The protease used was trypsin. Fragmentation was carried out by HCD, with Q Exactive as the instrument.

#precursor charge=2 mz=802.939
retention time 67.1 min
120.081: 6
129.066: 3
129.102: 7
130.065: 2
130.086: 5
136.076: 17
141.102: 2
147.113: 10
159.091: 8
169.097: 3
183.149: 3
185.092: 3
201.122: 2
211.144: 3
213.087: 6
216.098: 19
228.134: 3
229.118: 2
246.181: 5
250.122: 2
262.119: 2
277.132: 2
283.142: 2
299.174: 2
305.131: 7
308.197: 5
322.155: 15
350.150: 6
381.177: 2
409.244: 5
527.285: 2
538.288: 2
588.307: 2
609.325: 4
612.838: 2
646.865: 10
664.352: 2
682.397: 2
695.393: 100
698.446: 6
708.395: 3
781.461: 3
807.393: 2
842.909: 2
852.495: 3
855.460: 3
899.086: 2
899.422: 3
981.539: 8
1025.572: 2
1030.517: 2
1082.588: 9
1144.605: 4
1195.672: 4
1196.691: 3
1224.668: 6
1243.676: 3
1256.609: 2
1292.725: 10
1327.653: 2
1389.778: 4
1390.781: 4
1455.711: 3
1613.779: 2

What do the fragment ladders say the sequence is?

Precursor (2+) at m/z 802.939: neutral mass 1603.863 Da.

For the y series, read from the C-terminus and start from water plus a proton (19.018):
y1 147.113: +128.095 = K
y2 246.181: +99.068 = V
y3 409.244: +163.063 = Y
y4 538.288: +129.044 = E
y5 609.325: +71.037 = A
y6 708.395: +99.070 = V
y7 855.460: +147.065 = F
y9 1025.572: +170.112 = maybe A + V, or G + L/I; order not shown
y10 1082.588: +57.016 = G
y11 1195.672: +113.084 = L/I
y12 1292.725: +97.053 = P
y13 1389.778: +97.053 = P
From: last y ion; to: whole peptide (MH+); difference: 215.09 = maybe N + T, or Q + S; order not shown

Reading, N- to C-terminus: <215.09>PPLG<170.112>FVAEYVK (unresolved stretches are given as masses). Mass does not tell L from I, so L stands for either.

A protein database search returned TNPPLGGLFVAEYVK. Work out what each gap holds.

215.09 = TN (calculated 215.091)
170.112 = GL (calculated 170.106)
The peptide's calculated mass is 1603.861 Da.

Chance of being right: 0.99
Peak annotations:
| m/z | ion |
|---|---|
| 695.393 | y13++ |
| 216.098 | b2+ |
| 136.076 | imm. Y |
| 646.865 | y12++ |
| 147.113 | y1+ |
| 1292.725 | y12+ |
| 1082.588 | y10+ |
| 129.102 | y1-H2O+ |
| 120.081 | imm. F |
| 308.197 | internal PPL |
| 246.181 | y2+ |
| 130.086 | y1-NH3+ |
| 409.244 | y3+ |
| 1390.781 | y13+ 13C |
| 1389.778 | y13+ |
| 1195.672 | y11+ |
| 609.325 | y5+ |
| 183.149 | internal PL-CO |
| 228.134 | internal LGG |
| 855.460 | y7+ |
| 211.144 | internal PL |
| 708.395 | y6+ |
| 538.288 | y4+ |
| 1025.572 | y9+ |